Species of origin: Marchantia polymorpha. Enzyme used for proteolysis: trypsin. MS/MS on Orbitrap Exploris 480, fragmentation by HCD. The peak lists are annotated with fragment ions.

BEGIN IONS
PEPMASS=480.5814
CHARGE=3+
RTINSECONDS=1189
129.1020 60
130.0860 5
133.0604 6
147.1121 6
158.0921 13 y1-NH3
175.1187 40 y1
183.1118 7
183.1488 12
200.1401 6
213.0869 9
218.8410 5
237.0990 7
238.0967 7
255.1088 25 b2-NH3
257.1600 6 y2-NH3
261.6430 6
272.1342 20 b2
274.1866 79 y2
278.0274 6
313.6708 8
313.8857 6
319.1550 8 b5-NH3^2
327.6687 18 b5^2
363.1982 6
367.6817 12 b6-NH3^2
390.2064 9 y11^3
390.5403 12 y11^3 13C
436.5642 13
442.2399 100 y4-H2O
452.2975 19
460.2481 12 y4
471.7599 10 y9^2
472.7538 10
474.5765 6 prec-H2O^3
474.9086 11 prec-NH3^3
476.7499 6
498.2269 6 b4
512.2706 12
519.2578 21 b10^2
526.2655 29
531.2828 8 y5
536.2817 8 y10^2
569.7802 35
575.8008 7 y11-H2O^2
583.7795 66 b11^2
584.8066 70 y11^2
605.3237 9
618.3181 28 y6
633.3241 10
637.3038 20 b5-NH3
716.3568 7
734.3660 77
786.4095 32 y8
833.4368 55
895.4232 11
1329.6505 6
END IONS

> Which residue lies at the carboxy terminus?
Arginine, i.e. R.

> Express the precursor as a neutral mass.
Mass (neutral) 1438.722 Da, computed as (m/z − 1.00728) × 3.

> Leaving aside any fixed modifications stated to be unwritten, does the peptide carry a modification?
No modification to report.

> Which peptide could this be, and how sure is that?
DRPERPASAGEVR (0.99)
Probably mixed in: KVEELTSR/2 at m/z 481.27, with 363.1982 = y3, 605.3237 = y5, 734.3660 = y6, 833.4368 = y7